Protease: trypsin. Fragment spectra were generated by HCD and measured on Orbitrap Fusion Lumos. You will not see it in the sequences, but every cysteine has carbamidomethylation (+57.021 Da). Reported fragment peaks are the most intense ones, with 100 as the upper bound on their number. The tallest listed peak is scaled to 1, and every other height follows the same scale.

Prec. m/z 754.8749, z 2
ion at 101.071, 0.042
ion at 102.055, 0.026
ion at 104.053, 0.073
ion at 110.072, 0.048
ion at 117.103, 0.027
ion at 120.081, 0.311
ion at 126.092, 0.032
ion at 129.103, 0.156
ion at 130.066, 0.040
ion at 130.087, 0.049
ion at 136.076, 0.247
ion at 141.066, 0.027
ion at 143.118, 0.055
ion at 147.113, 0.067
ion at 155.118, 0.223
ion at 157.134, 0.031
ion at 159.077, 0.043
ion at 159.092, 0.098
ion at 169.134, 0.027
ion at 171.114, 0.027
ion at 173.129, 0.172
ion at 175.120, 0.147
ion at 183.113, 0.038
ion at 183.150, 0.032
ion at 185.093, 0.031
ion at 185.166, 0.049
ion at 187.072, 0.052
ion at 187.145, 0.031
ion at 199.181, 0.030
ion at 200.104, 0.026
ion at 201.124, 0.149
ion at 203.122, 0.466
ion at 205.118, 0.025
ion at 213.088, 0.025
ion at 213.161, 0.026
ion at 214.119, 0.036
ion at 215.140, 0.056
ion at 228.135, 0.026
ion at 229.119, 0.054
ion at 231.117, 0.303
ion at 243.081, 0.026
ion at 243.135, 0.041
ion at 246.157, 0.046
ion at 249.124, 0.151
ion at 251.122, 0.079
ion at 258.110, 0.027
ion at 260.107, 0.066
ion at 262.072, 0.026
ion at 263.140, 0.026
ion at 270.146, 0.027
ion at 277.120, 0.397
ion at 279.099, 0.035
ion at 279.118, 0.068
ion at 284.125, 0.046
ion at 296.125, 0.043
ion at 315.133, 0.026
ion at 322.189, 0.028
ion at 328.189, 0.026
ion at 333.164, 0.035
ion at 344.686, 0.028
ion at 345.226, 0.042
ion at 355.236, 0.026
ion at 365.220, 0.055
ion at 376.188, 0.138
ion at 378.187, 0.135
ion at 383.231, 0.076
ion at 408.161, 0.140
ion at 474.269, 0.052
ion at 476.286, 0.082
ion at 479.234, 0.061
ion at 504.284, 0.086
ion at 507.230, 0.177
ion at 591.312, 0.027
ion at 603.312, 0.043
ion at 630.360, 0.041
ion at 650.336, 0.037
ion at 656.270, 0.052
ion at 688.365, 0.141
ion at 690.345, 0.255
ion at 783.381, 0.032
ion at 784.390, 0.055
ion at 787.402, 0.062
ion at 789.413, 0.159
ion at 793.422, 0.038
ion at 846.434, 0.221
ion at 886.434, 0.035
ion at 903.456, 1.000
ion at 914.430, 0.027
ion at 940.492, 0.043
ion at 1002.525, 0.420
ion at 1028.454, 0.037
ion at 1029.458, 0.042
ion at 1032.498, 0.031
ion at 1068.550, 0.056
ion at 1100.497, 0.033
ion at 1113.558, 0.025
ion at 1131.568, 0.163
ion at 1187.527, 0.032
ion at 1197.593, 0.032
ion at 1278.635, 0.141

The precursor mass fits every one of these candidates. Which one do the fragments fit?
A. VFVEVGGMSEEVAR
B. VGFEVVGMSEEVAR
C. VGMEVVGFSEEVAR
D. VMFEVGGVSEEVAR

Which one? D, VMFEVGGVSEEVAR. Compare the matched b and y ions: 7 for A, 7 for B, 6 for C and 15 for D.

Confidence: very high
Peak assignments:
ion	m/z
imm E	102.055
imm M	104.053
imm F	120.081
internal VA-CO	143.118
internal VA	171.114
y1	175.120
internal EV-CO	201.124
a2	203.122
internal VGG	214.119
internal EV	229.119
b2	231.117
y2	246.157
internal FE-CO	249.124
internal MF-CO	251.122
internal FE	277.120
internal MF	279.118
y3	345.226
internal FEV	376.188
b3	378.187
internal MFE	408.161
y4	474.269
a4	479.234
b4	507.230
y5	603.312
y6	690.345
y7	789.413
y8	846.434
y9-NH3	886.434
y9	903.456
y10	1002.525
y11-H2O	1113.558
y11	1131.568
y12	1278.635